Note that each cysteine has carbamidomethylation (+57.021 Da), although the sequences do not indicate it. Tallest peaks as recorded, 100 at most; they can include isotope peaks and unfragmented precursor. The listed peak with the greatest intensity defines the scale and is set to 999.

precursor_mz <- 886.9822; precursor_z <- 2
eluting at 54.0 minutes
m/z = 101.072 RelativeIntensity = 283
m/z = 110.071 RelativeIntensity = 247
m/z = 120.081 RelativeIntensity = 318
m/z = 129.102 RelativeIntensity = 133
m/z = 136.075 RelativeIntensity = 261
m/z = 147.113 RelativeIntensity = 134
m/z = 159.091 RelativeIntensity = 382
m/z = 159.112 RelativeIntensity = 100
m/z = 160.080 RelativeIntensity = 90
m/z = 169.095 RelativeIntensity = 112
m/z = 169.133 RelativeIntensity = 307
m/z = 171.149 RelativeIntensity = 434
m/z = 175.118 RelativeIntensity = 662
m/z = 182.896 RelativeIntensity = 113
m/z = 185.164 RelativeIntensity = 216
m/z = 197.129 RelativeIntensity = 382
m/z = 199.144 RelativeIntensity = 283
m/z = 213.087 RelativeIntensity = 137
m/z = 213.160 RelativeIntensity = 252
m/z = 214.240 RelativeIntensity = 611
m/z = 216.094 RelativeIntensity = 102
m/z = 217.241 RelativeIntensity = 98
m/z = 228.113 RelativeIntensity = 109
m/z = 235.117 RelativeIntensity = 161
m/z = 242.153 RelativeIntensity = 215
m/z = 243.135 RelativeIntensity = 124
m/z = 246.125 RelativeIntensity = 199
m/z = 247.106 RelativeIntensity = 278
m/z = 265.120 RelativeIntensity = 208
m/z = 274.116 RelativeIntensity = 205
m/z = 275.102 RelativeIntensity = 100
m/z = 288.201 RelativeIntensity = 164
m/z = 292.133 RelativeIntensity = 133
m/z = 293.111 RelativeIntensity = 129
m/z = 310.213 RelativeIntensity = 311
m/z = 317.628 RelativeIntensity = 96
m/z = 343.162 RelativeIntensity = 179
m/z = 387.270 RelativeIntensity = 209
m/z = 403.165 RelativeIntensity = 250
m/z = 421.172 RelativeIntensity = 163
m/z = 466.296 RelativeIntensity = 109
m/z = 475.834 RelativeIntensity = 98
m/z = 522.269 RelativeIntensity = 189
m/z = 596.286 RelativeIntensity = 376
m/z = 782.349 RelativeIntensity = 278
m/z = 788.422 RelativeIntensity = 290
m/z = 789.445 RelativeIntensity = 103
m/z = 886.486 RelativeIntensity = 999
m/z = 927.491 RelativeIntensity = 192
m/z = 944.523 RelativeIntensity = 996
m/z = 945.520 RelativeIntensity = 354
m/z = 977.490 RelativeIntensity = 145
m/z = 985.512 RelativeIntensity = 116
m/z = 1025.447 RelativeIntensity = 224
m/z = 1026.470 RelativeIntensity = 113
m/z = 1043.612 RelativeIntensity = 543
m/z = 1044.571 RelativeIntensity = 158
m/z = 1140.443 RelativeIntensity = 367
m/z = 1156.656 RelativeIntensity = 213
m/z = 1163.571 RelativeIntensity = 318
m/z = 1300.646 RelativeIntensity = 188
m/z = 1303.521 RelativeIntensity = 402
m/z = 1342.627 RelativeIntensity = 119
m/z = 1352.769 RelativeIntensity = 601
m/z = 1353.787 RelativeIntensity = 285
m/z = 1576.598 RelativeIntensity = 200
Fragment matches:
- 175.118: y1 +R
- 288.201: y2 +L
- 387.270: y3 +V
- 788.422: y8
- 944.523: y10 +GV
- 1156.656: y12 +LV
- 1352.769: y14 +PV
- 293.111: b2 +EY
- 421.172: b3 +Q
- 927.491: y10-NH3
- 275.102: b2-H2O
- 403.165: b3-H2O
- 265.120: a2
- 310.213: internal PVL
- 343.162: internal GADV
- 466.296: internal PVLVG
- 101.072: immonium Q
- 136.075: immonium Y
- 945.520: y10 iso1
Match: EYQPVLVGVGTGADVLR
Certainty: 0.99
Runners-up: -
Formula: C79H129N21O25; Calculated mass: 1771.9468 Da; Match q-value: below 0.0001; Order taken from the database: E1-Y2, P4-V5, L6-V7, G8-V9, G10-D14

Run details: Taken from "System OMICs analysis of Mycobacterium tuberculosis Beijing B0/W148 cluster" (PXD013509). The sample material stems from Mycobacterium tuberculosis. Proteins were digested with trypsin. Instrument for these spectra: Q Exactive.